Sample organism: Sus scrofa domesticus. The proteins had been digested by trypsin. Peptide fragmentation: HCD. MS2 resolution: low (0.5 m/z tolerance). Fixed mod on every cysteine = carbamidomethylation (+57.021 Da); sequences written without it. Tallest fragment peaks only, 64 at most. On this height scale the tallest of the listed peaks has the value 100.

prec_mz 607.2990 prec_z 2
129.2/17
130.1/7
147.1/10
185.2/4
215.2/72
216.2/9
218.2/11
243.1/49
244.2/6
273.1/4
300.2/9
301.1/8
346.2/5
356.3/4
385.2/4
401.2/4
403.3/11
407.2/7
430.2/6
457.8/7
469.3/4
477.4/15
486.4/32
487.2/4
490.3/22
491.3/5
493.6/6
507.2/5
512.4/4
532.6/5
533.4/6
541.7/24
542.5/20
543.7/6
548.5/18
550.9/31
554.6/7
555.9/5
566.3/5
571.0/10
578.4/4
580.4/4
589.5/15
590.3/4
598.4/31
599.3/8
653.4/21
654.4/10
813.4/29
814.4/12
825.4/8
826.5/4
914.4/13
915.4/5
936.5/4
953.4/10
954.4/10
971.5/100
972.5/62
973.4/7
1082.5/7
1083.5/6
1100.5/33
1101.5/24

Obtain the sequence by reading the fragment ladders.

Given a precursor m/z of 607.2990 and a charge of 2+, the neutral mass equals 1212.583 Da.

The y-ion series, read from the C-terminus, with a start of 19.018 (water plus a proton):
y1 147.1: +128.1 = K/Q
y2 218.2: +71.1 = A
y3 346.2: +128.0 = K/Q
y4 403.3: +57.1 = G
y5 490.3: +87.0 = S
y6 653.4: +163.1 = Y
y7 813.4: +160.0 = C(+57.02)
y8 914.4: +101.0 = T
y9 971.5: +57.1 = G
y10 1100.5: +129.0 = E
Step from the final y ion to the whole peptide (MH+): 113.1 = L/I

b ions read from the N-terminal end; the starting point is a proton (1.007):
b2 243.1: +242.1 = possibly E + L/I, or K/Q + N (order not shown)
b3 300.2: +57.1 = G
b4 401.2: +101.0 = T

With a calculated mass of 1212.581 Da, IEGTCYSGKAK is the matched peptide. The masses do not tell L from I or K from Q, so that choice is not read from the ladders.

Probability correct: 99%
Matched peaks: {"y9": 971.5, "a2": 215.2, "y9 isotope": 972.5, "b2": 243.1, "y10": 1100.5, "y9++": 486.4, "y10++": 550.9, "prec-H2O++": 598.4, "y7": 813.4, "y10-H2O++": 541.7, "y10 isotope": 1101.5, "y5": 490.3, "y6": 653.4, "y1-H2O": 129.2, "y9-H2O++": 477.4, "y8": 914.4, "y7 isotope": 814.4, "y4": 403.3, "y2": 218.2, "y9-H2O": 953.4, "y1": 147.1, "y6 isotope": 654.4, "b3": 300.2, "y10-H2O": 1082.5, "y7++": 407.2, "y8++": 457.8, "y5 isotope": 491.3, "y3": 346.2, "y8 isotope": 915.4, "b4": 401.2}